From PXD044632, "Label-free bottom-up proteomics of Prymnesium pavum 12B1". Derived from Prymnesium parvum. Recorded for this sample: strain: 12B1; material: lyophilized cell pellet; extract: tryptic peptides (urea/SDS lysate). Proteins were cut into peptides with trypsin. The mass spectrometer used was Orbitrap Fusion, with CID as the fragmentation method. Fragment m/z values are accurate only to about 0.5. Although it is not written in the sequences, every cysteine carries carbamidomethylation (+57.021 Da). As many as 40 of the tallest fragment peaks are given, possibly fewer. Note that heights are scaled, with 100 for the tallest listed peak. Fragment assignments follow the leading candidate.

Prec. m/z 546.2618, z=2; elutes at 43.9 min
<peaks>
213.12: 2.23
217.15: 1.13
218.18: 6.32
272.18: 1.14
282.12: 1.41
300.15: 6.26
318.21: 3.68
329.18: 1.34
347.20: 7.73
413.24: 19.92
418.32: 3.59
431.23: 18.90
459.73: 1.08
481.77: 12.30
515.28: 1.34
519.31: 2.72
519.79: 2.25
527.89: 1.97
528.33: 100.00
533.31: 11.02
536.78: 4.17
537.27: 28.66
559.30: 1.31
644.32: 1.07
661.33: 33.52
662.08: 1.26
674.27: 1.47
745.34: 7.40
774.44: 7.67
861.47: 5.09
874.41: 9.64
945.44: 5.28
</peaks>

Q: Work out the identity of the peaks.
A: y2 at 218.18, y3 at 347.20, y4 at 418.32, y5 at 533.31, y6 at 661.33, y7 at 774.44, y8 at 861.47, y9^2 at 481.77, b3 at 318.21, b4 at 431.23, b5 at 559.30, b7 at 745.34, b8 at 874.41, y5-H2O at 515.28, b2-H2O at 213.12, b3-H2O at 300.15, b4-H2O at 413.24, prec-H2O^2 at 537.27

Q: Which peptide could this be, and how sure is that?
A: [Acetyl]-STSLQDAEAK (99%)

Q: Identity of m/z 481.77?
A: m/z: 481.77 | Ion: y9^2 | Description: the last 9 residues (TSLQDAEAK), charge 2+

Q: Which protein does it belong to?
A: Crinkler (CRN) family protein (AB1Y20_007406, A0AB34IUX1), residues 2 to 11 (not unique: other genes encoding it, 5).

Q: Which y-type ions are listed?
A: y2, y3, y4, y5, y6, y7, y8 and y9.

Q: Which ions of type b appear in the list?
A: b3, b4, b5, b7 and b8.